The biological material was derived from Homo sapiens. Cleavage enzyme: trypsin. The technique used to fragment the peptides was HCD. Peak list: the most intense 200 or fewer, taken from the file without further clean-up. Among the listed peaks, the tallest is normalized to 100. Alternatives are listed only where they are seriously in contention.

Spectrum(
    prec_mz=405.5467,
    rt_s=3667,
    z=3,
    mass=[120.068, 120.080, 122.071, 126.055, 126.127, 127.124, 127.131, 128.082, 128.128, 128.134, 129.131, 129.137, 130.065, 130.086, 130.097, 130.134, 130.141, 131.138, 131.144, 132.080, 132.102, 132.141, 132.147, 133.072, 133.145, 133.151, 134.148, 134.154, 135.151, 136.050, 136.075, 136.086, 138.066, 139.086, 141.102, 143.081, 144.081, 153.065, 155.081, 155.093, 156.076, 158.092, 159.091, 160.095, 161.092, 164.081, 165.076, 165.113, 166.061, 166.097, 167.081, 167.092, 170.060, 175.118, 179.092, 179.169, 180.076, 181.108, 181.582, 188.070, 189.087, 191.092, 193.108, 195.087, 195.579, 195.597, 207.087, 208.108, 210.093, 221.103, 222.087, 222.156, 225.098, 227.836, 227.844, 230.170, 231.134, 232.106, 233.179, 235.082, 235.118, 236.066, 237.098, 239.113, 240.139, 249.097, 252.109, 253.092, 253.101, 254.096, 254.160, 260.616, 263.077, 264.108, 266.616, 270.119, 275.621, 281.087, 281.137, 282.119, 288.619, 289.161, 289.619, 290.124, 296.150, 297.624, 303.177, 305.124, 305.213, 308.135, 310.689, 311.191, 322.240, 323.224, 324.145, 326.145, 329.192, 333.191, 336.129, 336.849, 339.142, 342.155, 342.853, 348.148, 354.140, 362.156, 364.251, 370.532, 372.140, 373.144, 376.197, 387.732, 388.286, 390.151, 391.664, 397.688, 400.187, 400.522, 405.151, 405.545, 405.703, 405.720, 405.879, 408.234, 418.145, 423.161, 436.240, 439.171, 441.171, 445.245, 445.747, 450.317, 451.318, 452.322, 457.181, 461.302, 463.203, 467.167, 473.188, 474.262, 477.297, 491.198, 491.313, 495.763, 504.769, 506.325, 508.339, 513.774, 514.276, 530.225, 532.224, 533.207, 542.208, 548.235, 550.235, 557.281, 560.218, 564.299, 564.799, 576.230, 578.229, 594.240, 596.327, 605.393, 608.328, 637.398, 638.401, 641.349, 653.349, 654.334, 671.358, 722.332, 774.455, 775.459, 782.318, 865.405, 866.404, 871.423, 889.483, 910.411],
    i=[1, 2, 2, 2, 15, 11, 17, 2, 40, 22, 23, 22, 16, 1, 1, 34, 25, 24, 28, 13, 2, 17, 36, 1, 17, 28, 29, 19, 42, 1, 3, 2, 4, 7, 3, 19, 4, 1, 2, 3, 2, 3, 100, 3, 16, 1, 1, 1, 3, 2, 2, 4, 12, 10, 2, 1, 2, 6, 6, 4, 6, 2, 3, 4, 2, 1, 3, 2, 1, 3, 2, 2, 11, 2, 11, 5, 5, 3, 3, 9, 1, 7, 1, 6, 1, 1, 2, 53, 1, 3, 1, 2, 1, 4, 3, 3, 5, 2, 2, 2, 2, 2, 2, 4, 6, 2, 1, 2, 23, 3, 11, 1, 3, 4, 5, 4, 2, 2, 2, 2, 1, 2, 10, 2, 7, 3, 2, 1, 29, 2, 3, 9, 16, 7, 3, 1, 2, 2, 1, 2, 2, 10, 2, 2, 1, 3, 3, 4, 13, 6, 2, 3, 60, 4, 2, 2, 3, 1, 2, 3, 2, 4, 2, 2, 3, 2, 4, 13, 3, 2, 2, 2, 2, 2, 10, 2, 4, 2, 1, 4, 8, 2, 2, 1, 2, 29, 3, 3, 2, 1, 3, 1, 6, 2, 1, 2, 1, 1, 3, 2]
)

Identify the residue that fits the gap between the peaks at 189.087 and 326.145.
The difference is 137.058, which corresponds to histidine (H), residue mass 137.059.

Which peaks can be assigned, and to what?
451.318 [y1 +K[TMTpro]], 637.398 [y2 +W], 774.455 [y3 +H], 387.732 [y3²⁺], 889.483 [y4 +D], 445.245 [y4²⁺], 513.774 [y5²⁺ +H], 342.853 [y5³⁺], 564.299 [y6²⁺ +T], 189.087 [b2 +ST], 326.145 [b3 +H], 441.171 [b4 +D], 578.229 [b5 +H], 289.619 [b5²⁺], 310.689 [y2-NH3²⁺], 436.240 [y4-H2O²⁺], 504.769 [y5-H2O²⁺], 308.135 [b3-H2O], 423.161 [b4-H2O], 560.218 [b5-H2O], 161.092 [a2], 550.235 [a5], 405.545 [parent³⁺], 221.103 [int. TH-H2O], 225.098 [int. HD-CO], 239.113 [int. TH], 253.092 [int. HD], 296.150 [int. HW-CO], 324.145 [int. HW], 336.129 [int. THD-H2O], 354.140 [int. THD], 390.151 [int. HDH], 439.171 [int. DHW], 491.198 [int. THDH], 576.230 [int. HDHW], 159.091 [W immonium], 305.213 [tag ion], 126.127 [reporter ion], 127.124 [reporter ion], 127.131 [reporter ion], 128.128 [reporter ion], 128.134 [reporter ion], 129.131 [reporter ion], 129.137 [reporter ion], 130.134 [reporter ion], 130.141 [reporter ion], 131.138 [reporter ion], 131.144 [reporter ion], 132.141 [reporter ion], 132.147 [reporter ion], 133.145 [reporter ion], 133.151 [reporter ion], 134.148 [reporter ion], 134.154 [reporter ion], 135.151 [reporter ion], 160.095 [W immonium 13C], 254.096 [int. HD 13C], 311.191 [y2-NH3²⁺ 13C], 405.879 [parent³⁺ 13C], 445.747 [y4²⁺ 13C], 452.322 [y1 13C], 514.276 [y5²⁺ 13C], 564.799 [y6²⁺ 13C], 638.401 [y2 13C], 775.459 [y3 13C]

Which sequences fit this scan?
STHDHWK[TMTpro] (secure, 99%)